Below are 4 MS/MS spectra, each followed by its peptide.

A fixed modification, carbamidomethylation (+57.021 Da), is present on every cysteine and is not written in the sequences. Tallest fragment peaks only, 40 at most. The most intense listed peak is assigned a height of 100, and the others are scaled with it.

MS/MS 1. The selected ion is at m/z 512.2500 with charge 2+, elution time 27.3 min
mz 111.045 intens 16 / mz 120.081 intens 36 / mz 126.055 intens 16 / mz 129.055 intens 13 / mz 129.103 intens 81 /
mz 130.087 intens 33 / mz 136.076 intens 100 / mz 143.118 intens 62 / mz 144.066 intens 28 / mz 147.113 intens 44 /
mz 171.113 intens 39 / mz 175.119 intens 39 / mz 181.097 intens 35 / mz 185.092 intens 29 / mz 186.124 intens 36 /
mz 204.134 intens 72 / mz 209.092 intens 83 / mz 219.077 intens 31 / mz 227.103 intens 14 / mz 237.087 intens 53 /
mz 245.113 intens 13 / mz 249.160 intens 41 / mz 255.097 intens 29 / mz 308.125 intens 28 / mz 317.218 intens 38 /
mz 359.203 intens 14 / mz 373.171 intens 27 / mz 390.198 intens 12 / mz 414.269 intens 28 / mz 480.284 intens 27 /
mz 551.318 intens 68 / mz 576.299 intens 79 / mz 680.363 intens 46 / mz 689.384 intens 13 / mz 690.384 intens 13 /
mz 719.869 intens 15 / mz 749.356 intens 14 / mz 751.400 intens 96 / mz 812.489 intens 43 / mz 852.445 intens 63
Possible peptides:
* [+42.0106]-ETAEAYLGK	0.90
Elemental formula: C45H70N10O17; Intensity explained: 58%; Protein match: Endoplasmic reticulum chaperone BiP (HSPA5, P11021); Species: Homo sapiens
Marked peaks:
136.076  imm(Y)
751.400  y7+
129.103  y1-H2O+
204.134  y2+
551.318  y5+
852.445  y8+
143.118  internal LG-CO
680.363  y6+
147.113  y1+
171.113  internal LG
317.218  y3+
186.124  y2-H2O+
130.087  y1-NH3+
255.097  b2-H2O+
144.066  a1+
480.284  y4+
373.171  internal TAEA
245.113  a2+

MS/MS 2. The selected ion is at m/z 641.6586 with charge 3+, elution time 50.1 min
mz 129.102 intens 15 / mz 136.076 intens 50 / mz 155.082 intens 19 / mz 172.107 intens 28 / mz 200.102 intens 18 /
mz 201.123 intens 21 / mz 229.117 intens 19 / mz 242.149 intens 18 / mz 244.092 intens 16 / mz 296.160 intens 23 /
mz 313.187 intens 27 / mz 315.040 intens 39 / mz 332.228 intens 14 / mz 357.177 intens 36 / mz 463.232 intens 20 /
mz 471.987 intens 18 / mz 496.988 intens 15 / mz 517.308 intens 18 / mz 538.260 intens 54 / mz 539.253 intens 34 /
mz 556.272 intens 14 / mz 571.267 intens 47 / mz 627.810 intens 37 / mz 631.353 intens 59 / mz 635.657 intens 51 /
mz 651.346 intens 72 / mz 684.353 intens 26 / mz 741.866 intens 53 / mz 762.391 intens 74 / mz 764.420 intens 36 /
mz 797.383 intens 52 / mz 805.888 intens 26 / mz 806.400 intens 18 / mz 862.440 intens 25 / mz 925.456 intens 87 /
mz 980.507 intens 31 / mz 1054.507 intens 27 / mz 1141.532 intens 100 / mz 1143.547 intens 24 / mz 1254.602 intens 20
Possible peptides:
* QALQDLLSEYMNNAGKK	0.99
Elemental formula: C82H135N23O28S; Intensity explained: 88%; Protein match: Catenin alpha-3 (CTNNA3, Q9UI47); Species: Homo sapiens
Marked peaks:
1141.532  y10+
925.456  y8+
762.391  y7+
651.346  b6-H2O+
631.353  y6+
538.260  b5-H2O+
741.866  y13++
797.383  y14-NH3++
635.657  parent-H2O+++
136.076  imm(Y)
571.267  y10++
627.810  y11++
764.420  b7-H2O+
357.177  internal LQD
980.507  b9-H2O+
172.107  a2+
313.187  b3+
1054.507  y9+
684.353  y12++
805.888  y14++
862.440  y15++
296.160  b3-NH3+
201.123  internal LS
463.232  y8++
1254.602  y11+
229.117  internal DL
517.308  y5+
200.102  b2+
242.149  internal LQ
244.092  internal QD
129.102  y1-H2O+
556.272  b5+
332.228  y3+

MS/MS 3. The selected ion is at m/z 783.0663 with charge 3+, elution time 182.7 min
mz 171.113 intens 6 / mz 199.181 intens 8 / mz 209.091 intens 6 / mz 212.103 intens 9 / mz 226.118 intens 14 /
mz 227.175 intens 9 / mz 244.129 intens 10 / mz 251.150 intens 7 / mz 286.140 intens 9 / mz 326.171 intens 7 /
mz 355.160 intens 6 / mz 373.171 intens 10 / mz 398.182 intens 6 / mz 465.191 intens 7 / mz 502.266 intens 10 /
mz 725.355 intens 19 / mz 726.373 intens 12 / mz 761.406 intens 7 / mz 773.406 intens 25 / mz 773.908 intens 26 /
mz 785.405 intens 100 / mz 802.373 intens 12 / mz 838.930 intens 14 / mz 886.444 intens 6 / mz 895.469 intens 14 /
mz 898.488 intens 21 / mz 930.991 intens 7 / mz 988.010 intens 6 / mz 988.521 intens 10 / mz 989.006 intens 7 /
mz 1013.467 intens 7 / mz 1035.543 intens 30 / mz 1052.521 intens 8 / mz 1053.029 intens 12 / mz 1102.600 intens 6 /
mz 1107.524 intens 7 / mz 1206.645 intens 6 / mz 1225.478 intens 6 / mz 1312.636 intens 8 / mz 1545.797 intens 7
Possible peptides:
* DKENALMPNWLHLPVGYHGR	0.99
Elemental formula: C106H159N31O28S; Intensity explained: 76%; Protein match: Fumarylacetoacetase (FAH, P16930); Species: Homo sapiens
Marked peaks:
785.405  y7+
1035.543  y9+
773.908  y13++ isotope
773.406  y13++
898.488  y8+
725.355  b12++
226.118  b2-H2O+
838.930  y14++
895.469  y15++
802.373  b7+
1053.029  y18++ isotope
244.129  b2+
373.171  b3+
212.103  internal PN
1312.636  b11+
1052.521  y18++
1545.797  y13+
930.991  y16++
251.150  internal LH
761.406  internal PNWLHL
1013.467  b9+
398.182  internal PNW
355.160  b3-H2O+
988.010  y17++

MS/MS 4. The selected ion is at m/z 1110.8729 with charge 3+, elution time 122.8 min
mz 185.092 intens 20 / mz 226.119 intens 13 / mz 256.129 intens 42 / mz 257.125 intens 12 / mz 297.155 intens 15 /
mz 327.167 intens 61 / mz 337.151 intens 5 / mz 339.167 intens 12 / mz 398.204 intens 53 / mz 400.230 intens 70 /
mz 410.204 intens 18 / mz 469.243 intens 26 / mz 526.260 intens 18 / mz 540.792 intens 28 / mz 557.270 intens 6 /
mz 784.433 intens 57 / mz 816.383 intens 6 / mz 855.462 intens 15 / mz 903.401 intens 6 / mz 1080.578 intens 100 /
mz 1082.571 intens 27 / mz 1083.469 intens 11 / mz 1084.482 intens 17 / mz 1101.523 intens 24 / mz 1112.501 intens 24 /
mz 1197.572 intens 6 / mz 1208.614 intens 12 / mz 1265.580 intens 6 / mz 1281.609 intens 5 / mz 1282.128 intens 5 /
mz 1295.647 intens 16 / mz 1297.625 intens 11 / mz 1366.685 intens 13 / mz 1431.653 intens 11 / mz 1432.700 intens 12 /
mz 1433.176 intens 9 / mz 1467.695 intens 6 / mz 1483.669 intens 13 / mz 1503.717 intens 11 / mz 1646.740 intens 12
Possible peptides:
* [+42.0106]-AAAAAAGSGTPREEEGPAGEAAASQPQAPTSVPGAR	0.90
Elemental formula: C137H220N44O53; Intensity explained: 64%; Protein match: DNA polymerase epsilon subunit 4 (POLE4, Q9NR33); Species: Homo sapiens
Marked peaks:
1080.578  y11+
400.230  y4+
327.167  b4+
784.433  y8+
398.204  b5+
256.129  b3+
540.792  y11++
469.243  b6+
185.092  b2+
526.260  b7+
855.462  y9+
297.155  internal PQA
226.119  internal QP
903.401  b20-NH3++
1265.580  b14-NH3+

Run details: The sample was obtained from Homo sapiens. The protease here was trypsin. Fragmentation was carried out by HCD.